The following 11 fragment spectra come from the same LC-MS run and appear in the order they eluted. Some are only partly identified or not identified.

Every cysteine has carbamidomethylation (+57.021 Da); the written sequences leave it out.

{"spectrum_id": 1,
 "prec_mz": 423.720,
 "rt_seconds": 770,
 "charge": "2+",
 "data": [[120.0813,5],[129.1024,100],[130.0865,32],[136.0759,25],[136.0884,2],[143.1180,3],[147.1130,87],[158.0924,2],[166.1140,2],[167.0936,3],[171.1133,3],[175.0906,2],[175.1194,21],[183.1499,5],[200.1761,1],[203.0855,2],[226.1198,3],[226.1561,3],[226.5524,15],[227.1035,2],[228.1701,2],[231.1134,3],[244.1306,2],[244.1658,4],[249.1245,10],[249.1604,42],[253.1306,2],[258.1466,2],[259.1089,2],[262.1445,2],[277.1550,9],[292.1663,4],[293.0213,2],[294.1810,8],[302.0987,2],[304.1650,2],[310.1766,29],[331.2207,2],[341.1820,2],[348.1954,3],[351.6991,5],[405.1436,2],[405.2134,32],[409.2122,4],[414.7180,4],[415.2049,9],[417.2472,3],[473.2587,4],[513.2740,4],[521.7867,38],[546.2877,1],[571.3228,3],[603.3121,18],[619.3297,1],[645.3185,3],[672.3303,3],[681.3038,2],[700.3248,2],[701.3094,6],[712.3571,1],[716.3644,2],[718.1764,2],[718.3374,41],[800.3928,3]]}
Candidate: no confident match
Observed mass: 845.425 Da

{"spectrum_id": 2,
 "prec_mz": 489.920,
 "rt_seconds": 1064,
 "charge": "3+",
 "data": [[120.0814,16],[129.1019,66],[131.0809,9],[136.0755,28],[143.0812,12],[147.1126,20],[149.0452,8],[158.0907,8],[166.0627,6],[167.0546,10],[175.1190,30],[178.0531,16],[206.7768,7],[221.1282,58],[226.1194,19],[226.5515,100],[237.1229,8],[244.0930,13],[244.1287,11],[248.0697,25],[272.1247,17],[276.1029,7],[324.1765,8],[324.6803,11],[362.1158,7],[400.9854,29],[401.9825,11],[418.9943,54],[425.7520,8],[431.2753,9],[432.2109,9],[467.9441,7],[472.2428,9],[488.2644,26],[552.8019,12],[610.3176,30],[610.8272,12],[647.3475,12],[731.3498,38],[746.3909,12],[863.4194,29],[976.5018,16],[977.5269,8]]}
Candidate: TFDKLSESEKQR
Assignment confidence: high
Theoretical neutral mass: 1466.7365 Da; Bonds covered: 7 of 11; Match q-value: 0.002; Observed mass: 1466.738 Da
Assigned peaks: y1 +R 175.1190 | y3 +KQ 431.2753 | y5 +SE 647.3475 | y5^2 324.1765 | y7 +SE 863.4194 | y7^2 432.2109 | y8 +L 976.5018 | y9^2 +K 552.8019 | y10^2 +D 610.3176 | y1-NH3 158.0907 | a2 221.1282 | immonium F 120.0814

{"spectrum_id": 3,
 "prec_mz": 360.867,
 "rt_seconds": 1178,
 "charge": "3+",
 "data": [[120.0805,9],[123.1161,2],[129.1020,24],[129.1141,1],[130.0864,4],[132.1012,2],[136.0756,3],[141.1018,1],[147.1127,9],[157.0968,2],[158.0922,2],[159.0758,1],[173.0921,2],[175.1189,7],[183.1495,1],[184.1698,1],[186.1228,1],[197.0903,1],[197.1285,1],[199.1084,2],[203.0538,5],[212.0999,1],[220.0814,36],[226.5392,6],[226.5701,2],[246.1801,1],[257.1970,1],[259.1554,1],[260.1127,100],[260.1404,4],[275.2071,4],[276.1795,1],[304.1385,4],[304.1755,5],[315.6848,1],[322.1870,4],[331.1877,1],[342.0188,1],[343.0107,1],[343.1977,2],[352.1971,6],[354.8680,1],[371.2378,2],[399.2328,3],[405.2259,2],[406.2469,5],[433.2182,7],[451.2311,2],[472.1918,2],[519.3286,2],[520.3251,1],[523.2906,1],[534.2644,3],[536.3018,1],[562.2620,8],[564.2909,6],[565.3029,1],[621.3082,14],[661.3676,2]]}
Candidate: RFEEIMKK
Assignment confidence: high
Theoretical neutral mass: 1079.5798 Da; Bonds covered: 6 of 7; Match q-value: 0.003; Observed mass: 1079.579 Da
Assigned peaks: y1 +K 147.1127 | y2 +K 275.2071 | y3 +M 406.2469 | y4 +I 519.3286 | b2 +RF 304.1755 | b3 +E 433.2182 | b4 +E 562.2620 | y1-H2O 129.1020 | y1-NH3 130.0864 | y2-H2O 257.1970 | y5-H2O^2 315.6848 | a1 129.1141 | a2 276.1795 | a3 405.2259 | a4 534.2644 | immonium F 120.0805

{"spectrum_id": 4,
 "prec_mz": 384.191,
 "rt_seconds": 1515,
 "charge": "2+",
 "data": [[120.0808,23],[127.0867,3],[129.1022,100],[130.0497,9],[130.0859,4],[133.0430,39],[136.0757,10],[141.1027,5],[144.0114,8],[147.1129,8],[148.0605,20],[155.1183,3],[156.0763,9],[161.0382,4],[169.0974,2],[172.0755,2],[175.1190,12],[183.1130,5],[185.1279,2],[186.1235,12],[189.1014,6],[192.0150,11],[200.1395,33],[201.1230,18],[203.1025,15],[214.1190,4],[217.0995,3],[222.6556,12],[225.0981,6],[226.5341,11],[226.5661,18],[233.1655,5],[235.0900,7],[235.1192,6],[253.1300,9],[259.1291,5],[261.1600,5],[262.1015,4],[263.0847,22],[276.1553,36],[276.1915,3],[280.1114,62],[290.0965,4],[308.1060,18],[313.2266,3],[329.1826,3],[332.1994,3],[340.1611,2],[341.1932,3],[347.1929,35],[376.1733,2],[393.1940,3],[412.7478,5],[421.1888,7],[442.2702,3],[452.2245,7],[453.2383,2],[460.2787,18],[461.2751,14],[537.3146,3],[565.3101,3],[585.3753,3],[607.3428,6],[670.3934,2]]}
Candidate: not identified
Observed mass: 766.367 Da

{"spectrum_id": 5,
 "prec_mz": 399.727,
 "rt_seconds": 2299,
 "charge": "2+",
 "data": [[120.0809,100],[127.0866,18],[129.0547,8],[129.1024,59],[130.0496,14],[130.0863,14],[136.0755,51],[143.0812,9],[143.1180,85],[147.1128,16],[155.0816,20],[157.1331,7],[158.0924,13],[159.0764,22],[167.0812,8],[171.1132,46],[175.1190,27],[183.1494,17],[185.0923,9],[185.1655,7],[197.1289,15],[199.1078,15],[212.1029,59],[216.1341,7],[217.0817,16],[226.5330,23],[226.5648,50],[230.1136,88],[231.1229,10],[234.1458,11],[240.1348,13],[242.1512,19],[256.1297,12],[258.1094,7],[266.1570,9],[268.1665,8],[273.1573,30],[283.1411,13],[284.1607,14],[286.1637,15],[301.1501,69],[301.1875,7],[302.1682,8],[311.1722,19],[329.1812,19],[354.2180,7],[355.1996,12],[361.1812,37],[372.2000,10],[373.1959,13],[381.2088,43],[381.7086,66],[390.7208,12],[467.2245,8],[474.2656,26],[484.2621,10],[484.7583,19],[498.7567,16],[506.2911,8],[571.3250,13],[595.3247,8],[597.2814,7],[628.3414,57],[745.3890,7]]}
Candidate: GLGPLGER
Assignment confidence: medium
Observed mass: 797.439 Da
Assigned peaks: y1 +R 175.1190 | y3 +GE 361.1812 | y4 +L 474.2656 | y5 +P 571.3250 | y5^2 286.1637 | y6 +G 628.3414 | b2 +GL 171.1132 | y1-NH3 158.0924 | a2 143.1180 | p-H2O^2 390.7208 | internal-LGP 268.1665

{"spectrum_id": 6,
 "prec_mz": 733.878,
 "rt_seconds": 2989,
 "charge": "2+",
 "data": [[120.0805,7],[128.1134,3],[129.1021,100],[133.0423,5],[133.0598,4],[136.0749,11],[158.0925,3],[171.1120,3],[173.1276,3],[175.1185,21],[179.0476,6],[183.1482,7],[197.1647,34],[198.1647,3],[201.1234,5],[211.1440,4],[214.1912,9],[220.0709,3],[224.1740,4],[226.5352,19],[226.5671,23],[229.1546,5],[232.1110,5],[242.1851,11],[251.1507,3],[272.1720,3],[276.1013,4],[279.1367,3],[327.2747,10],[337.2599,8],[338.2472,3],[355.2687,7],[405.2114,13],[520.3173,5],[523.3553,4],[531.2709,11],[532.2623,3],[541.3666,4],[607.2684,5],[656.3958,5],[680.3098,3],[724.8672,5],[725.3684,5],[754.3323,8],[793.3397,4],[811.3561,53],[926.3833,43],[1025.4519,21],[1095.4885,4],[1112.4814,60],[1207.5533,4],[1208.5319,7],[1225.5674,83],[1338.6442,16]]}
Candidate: KILSVDGFSDTER
Assignment confidence: high
Theoretical neutral mass: 1465.7413 Da; Bonds covered: 10 of 12; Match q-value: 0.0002; Observed mass: 1465.741 Da
Assigned peaks: y1 +R 175.1185 | y3 +TE 405.2114 | y5 +SD 607.2684 | y6 +F 754.3323 | y7 +G 811.3561 | y8 +D 926.3833 | y9 +V 1025.4519 | y10 +S 1112.4814 | y11 +L 1225.5674 | y12 +I 1338.6442 | b2 +KI 242.1851 | b3 +L 355.2687 | b5 +SV 541.3666 | b6 +D 656.3958 | y1-NH3 158.0925 | y7-H2O 793.3397 | y11-H2O 1207.5533 | y11-NH3 1208.5319 | b2-H2O 224.1740 | b3-H2O 337.2599 | b3-NH3 338.2472 | b5-H2O 523.3553 | a2 214.1912 | a3 327.2747 | p-H2O^2 724.8672 | p-NH3^2 725.3684 | internal-LS-CO 173.1276 | internal-LS 201.1234 | immonium F 120.0805

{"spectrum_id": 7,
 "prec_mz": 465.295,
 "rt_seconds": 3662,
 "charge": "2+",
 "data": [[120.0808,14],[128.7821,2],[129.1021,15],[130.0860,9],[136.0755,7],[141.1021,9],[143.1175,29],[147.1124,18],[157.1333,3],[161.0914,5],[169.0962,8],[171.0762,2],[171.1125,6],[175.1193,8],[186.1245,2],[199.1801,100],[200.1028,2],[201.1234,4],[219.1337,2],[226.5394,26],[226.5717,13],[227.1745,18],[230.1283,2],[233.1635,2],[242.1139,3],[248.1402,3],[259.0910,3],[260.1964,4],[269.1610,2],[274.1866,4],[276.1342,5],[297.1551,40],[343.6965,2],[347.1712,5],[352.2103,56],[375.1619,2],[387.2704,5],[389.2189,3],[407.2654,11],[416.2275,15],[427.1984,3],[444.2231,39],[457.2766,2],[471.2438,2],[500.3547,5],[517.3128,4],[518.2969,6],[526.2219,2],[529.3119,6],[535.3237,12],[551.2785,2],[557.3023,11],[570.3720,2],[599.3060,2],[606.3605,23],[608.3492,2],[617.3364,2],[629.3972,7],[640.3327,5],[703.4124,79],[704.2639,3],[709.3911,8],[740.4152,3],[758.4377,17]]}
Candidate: IIPAQFIK
Assignment confidence: high
Theoretical neutral mass: 928.5746 Da; Bonds covered: 6 of 7; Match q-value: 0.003; Observed mass: 928.575 Da
Assigned peaks: y1 +K 147.1124 | y2 +I 260.1964 | y3 +F 407.2654 | y4 +Q 535.3237 | y5 +A 606.3605 | y6 +P 703.4124 | y6^2 352.2103 | b2 +II 227.1745 | y1-H2O 129.1021 | y1-NH3 130.0860 | y4-H2O 517.3128 | y4-NH3 518.2969 | y6-NH3^2 343.6965 | a2 199.1801 | internal-PA-CO 141.1021 | internal-PA 169.0962 | internal-AQ 200.1028 | internal-QF-CO 248.1402 | internal-QF 276.1342 | internal-PAQ 297.1551 | internal-AQF 347.1712 | internal-QFI 389.2189 | internal-PAQF 444.2231 | immonium F 120.0808

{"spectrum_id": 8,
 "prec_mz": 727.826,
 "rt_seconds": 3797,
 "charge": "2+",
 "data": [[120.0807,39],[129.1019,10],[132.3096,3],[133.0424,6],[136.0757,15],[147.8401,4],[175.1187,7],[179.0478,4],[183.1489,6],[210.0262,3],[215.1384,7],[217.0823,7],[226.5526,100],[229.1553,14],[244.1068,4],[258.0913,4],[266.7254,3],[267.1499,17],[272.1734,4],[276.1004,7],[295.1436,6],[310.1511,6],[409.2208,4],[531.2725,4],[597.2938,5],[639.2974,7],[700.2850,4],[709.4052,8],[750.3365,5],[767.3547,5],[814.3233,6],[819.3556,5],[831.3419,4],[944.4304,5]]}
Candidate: unknown
Observed mass: 1453.637 Da

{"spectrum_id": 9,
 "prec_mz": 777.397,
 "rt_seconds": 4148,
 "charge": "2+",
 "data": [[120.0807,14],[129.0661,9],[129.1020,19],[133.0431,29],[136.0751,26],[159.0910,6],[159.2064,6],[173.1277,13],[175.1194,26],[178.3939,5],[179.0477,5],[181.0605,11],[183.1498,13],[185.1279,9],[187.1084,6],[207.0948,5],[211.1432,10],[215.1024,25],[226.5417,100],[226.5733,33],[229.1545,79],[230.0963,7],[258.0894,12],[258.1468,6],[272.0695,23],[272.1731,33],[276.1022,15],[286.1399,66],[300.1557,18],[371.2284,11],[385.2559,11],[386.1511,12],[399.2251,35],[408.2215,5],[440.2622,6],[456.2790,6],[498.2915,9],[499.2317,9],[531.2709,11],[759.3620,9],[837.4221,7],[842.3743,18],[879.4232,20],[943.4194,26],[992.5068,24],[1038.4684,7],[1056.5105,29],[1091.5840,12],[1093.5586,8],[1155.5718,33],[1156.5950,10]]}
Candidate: VDAIVLTGGM[Oxidation]AFSEK
Assignment confidence: fairly high
Theoretical neutral mass: 1552.7807 Da; Bonds covered: 6 of 14; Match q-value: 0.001; Observed mass: 1552.779 Da
Assigned peaks: y8 842.3743 | y9 +T 943.4194 | y10 +L 1056.5105 | y11 +V 1155.5718 | b2 +VD 215.1024 | b3 +A 286.1399 | b4 +I 399.2251 | b5 +V 498.2915 | y1-H2O 129.1020 | y9-CH4SO 879.4232 | y10-CH4SO 992.5068 | a2 187.1084 | a3 258.1468 | a4 371.2284 | internal-GM[Oxidation]A 276.1022 | internal-DAI 300.1557 | immonium F 120.0807

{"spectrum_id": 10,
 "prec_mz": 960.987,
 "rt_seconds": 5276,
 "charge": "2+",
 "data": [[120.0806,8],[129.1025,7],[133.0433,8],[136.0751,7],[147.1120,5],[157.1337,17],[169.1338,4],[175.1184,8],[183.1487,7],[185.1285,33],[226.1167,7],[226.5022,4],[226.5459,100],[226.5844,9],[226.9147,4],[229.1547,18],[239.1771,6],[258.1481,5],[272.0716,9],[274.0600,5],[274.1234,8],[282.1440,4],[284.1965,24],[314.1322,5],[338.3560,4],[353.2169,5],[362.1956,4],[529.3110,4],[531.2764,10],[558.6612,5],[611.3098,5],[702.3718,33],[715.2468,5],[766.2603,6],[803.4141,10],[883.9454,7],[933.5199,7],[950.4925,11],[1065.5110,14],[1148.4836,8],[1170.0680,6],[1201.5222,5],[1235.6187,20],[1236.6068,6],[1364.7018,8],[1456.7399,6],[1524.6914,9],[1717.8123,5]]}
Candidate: AIVLCEGLDFTPDTIEK
Assignment confidence: high
Theoretical neutral mass: 1919.9550 Da; Bonds covered: 9 of 16; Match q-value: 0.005; Observed mass: 1919.959 Da
Assigned peaks: y1 +K 147.1120 | y6 702.3718 | y7 +T 803.4141 | y8 +F 950.4925 | y9 +D 1065.5110 | y11 +GL 1235.6187 | y13 +CE 1524.6914 | b2 +AI 185.1285 | b3 +V 284.1965 | y1-H2O 129.1025 | y2-H2O 258.1481 | a2 157.1337 | internal-TPD 314.1322 | immonium F 120.0806 | immonium C(cam) 133.0433

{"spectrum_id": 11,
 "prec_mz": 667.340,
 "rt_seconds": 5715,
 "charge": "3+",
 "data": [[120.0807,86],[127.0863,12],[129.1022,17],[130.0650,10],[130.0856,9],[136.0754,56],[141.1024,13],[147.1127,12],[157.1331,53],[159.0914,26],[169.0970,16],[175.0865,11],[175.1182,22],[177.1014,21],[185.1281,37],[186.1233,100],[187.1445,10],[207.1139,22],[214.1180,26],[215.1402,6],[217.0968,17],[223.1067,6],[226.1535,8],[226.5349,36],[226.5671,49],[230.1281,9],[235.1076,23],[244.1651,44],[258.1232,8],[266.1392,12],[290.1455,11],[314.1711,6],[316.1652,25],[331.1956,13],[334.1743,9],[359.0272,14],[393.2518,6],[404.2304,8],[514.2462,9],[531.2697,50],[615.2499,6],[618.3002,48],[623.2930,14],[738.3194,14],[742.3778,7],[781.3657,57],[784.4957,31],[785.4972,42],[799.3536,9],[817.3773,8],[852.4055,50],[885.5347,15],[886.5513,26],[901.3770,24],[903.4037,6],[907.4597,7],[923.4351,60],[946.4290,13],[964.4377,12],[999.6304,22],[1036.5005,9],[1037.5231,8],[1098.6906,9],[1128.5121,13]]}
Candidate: no peptide assigned
Observed mass: 1998.998 Da

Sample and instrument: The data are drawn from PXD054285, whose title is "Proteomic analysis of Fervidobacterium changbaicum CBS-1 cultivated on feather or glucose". Species of origin: Fervidobacterium changbaicum. Conditions of this sample: strain: CBS-1; genome: CP026721. Proteins were subjected to digestion with trypsin. The data come from Orbitrap Exploris 480.